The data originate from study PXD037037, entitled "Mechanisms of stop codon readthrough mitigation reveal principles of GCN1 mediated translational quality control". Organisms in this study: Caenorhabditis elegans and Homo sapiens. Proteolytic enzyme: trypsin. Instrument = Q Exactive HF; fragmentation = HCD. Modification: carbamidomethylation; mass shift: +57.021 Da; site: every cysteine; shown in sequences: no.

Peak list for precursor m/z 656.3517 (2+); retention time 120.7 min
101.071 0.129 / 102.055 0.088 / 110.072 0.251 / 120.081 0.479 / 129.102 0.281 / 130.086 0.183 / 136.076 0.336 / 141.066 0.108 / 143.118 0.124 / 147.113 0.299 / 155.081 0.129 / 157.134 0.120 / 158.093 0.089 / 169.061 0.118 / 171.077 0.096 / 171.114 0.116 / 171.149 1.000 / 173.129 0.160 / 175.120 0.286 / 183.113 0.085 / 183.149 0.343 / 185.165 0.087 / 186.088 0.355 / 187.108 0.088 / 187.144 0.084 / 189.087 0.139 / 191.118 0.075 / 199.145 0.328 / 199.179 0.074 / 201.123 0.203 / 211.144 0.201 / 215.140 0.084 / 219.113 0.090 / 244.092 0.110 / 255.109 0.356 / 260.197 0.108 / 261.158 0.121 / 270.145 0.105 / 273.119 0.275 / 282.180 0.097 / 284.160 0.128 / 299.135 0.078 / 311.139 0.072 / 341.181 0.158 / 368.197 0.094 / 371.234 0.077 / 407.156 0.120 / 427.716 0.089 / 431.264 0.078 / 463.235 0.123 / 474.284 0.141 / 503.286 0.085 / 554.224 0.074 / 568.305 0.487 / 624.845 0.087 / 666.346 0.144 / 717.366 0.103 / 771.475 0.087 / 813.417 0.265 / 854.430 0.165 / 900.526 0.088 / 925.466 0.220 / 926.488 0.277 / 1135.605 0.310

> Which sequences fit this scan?
ANSLLFYDQIK (99%)

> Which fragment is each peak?
imm. Q (101.071), imm. F (120.081), y1-H2O+ (129.102), y1-NH3+ (130.086), imm. Y (136.076), y1+ (147.113), a2+ (158.093), b2-NH3+ (169.061), b2+ (186.088), b3-H2O+ (255.109), y2+ (260.197), b3+ (273.119), b4-H2O+ (368.197), int(YDQ) (407.156), y4+ (503.286), int(FYDQ) (554.224), y5+ (666.346), y6+ (813.417)

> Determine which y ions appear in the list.
y1, y2, y4, y5 and y6.

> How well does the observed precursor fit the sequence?
Computed m/z 656.3508, giving +1.4 ppm error.

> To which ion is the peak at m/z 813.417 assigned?
The signal at m/z 813.417 corresponds to y6+, namely the last 6 residues (FYDQIK), charge 1+.

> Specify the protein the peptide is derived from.
TPR_REGION domain-containing protein (ttc-17, Q22554, Caenorhabditis elegans), residues 450 to 460.